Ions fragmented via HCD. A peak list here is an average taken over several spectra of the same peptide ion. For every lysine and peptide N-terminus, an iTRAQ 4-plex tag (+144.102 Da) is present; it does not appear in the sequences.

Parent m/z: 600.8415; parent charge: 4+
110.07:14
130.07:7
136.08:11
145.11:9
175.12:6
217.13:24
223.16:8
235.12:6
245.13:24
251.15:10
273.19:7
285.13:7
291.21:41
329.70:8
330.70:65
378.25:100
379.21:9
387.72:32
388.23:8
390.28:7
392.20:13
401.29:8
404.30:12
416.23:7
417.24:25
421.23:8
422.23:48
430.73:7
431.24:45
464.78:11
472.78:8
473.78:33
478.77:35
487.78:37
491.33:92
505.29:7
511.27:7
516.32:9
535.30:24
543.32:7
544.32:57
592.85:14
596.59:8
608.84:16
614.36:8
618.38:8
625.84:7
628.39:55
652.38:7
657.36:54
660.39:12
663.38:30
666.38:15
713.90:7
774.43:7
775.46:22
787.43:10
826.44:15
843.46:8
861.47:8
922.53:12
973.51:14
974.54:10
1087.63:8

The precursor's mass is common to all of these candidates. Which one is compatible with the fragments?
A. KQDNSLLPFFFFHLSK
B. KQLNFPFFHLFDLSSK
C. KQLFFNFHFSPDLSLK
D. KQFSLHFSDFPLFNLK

Option A. Count the b and y ions that match: 23 for A, 3 for B, 4 for C and 3 for D.

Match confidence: confident
Explained peaks: 110.07 imm(H), 145.11 cleaved tag, 217.13 internal PF-CO, 223.16 internal HL-CO, 245.13 internal PF, 251.15 internal HL, 273.19 b2²⁺, 285.13 internal FH, 291.21 y1, 330.70 b3²⁺, 378.25 y2, 379.21 b4-NH3²⁺, 387.72 b4²⁺, 388.23 y5²⁺, 392.20 internal PFF, 422.23 b5-H2O²⁺, 431.24 b5²⁺, 478.77 b6-H2O²⁺, 487.78 b6²⁺, 491.33 y3, 535.30 y7²⁺, 544.32 b7²⁺, 592.85 b8²⁺, 596.59 parent-NH3⁴⁺, 608.84 y8²⁺, 628.39 y4, 657.36 y9²⁺, 660.39 b3, 666.38 b9²⁺, 713.90 y10²⁺, 774.43 b4, 775.46 y5, 843.46 b5-H2O, 861.47 b5, 922.53 y6, 1087.63 b7